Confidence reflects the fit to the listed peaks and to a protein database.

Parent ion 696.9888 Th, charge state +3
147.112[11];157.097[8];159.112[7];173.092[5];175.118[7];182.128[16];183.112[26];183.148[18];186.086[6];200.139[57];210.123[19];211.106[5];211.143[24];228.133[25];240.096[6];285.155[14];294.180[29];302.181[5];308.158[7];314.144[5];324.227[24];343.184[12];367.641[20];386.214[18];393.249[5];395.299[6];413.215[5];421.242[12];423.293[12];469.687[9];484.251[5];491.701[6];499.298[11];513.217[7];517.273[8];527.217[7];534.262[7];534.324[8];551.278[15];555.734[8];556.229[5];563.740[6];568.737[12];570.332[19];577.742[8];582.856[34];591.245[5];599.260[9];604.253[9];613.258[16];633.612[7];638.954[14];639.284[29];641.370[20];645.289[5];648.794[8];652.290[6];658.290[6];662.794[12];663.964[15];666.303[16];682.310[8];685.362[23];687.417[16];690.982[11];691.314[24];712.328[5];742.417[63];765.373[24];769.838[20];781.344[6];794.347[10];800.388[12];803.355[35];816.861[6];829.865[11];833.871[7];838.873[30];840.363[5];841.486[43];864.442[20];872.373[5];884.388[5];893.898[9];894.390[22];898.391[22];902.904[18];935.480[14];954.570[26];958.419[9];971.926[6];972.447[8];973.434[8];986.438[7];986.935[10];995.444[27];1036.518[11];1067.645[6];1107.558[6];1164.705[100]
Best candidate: VGQQAPDFTATAVVDQEFK, carrying a calcium ion in place of two protons (+37.947 Da) at an undetermined site, probability 0.90
Observed mass: 2087.945 Da
Peak identities:
| m/z | ion |
|---|---|
| 147.112 | y1 |
| 157.097 | b2 |
| 285.155 | b3 |
| 294.180 | y2 |
| 314.144 | int. GQQ |
| 413.215 | b4 |
| 484.251 | b5 |
| 551.278 | y4 |
| 663.964 | y18³⁺ |
| 666.303 | y5 |
| 690.982 | parent-H2O³⁺ |
| 691.314 | parent-NH3³⁺ |
| 765.373 | y6 |
| 794.347 | y14-H2O²⁺ |
| 803.355 | y14²⁺ |
| 829.865 | y15-H2O²⁺ |
| 838.873 | y15²⁺ |
| 864.442 | y7 |
| 893.898 | y16-H2O²⁺ |
| 894.390 | y16-NH3²⁺ |
| 902.904 | y16²⁺ |
| 935.480 | y8 |
| 958.419 | y17-NH3²⁺ |
| 986.438 | y18-H2O²⁺ |
| 986.935 | y18-NH3²⁺ |
| 995.444 | y18²⁺ |
| 1036.518 | y9 |
| 1107.558 | y10 |

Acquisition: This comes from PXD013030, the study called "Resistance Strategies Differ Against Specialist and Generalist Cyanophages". Sample details: organism: Synechococcus; treatment: cyanophage infection. Digestion: trypsin. The mass spectrometer used was Q Exactive, with HCD as the fragmentation method.